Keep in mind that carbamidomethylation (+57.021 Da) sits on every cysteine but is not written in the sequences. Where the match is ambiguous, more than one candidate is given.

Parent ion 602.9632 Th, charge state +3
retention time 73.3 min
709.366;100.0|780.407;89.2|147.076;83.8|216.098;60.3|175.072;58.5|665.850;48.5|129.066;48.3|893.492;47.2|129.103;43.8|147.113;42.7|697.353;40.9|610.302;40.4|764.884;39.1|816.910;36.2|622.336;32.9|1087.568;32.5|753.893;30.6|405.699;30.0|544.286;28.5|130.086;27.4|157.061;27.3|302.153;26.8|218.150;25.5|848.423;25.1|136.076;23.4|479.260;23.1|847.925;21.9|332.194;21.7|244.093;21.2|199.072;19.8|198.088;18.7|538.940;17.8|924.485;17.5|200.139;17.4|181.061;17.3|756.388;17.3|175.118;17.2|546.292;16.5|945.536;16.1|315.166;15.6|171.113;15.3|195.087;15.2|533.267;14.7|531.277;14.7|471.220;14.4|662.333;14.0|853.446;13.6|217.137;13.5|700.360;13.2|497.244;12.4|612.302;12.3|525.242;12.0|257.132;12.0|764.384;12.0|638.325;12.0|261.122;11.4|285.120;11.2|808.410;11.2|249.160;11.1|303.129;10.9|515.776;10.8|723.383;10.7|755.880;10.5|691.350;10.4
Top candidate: SSSQSSGVGHLGIMFNAK
Confidence: 99%
Calculated monoisotopic mass: 1805.8730 Da
Error: -2.9 ppm
From protein: 3-keto-disaccharide hydrolase domain-containing protein (NEMVEDRAFT_v1g246689, A7SQ30)
Residues the ladder does not order: S3-Q4, G7-V8
What each peak is:
709.366;100.0 <y14++>|780.407;89.2 <y7>|147.076;83.8 <a2>|216.098;60.3 <SQ internal>|175.072;58.5 <b2>|665.850;48.5 <y13++>|129.066;48.3 <?>|893.492;47.2 <y8>|129.103;43.8 <y1-H2O>|147.113;42.7 <y1>|697.353;40.9 <?>|610.302;40.4 <y5>|764.884;39.1 <y15-NH3++>|816.910;36.2 <y16++>|622.336;32.9 <y12++>|1087.568;32.5 <y10>|753.893;30.6 <?>|405.699;30.0 <?>|544.286;28.5 <y10++>|130.086;27.4 <y1-NH3>|157.061;27.3 <b2-H2O>|302.153;26.8 <GIM internal>|218.150;25.5 <y2>|848.423;25.1 <?>|136.076;23.4 <?>|479.260;23.1 <y4>|847.925;21.9 <?>|332.194;21.7 <y3>|244.093;21.2 <b3-H2O>|199.072;19.8 <?>|198.088;18.7 <SQ-H2O internal>|538.940;17.8 <?>|924.485;17.5 <?>|200.139;17.4 <y2-H2O>|181.061;17.3 <?>|756.388;17.3 <?>|175.118;17.2 <?>|546.292;16.5 <?>|945.536;16.1 <?>|315.166;15.6 <y3-NH3>|171.113;15.3 <LG internal>|195.087;15.2 <GH internal>|533.267;14.7 <?>|531.277;14.7 <?>|471.220;14.4 <?>|662.333;14.0 <?>|853.446;13.6 <?>|217.137;13.5 <?>|700.360;13.2 <y14-H2O++>|497.244;12.4 <?>|612.302;12.3 <?>|525.242;12.0 <?>|257.132;12.0 <?>|764.384;12.0 <y15-H2O++>|638.325;12.0 <?>|261.122;11.4 <?>|285.120;11.2 <SSQ-H2O internal>|808.410;11.2 <?>|249.160;11.1 <?>|303.129;10.9 <SSQ internal>|515.776;10.8 <y9++>|723.383;10.7 <y6>|755.880;10.5 <?>|691.350;10.4 <?>

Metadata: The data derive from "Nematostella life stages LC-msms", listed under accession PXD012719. The biological source of the sample is Nematostella vectensis. Protein digestion was performed with trypsin. MS instrument: Q Exactive | fragmentation: HCD.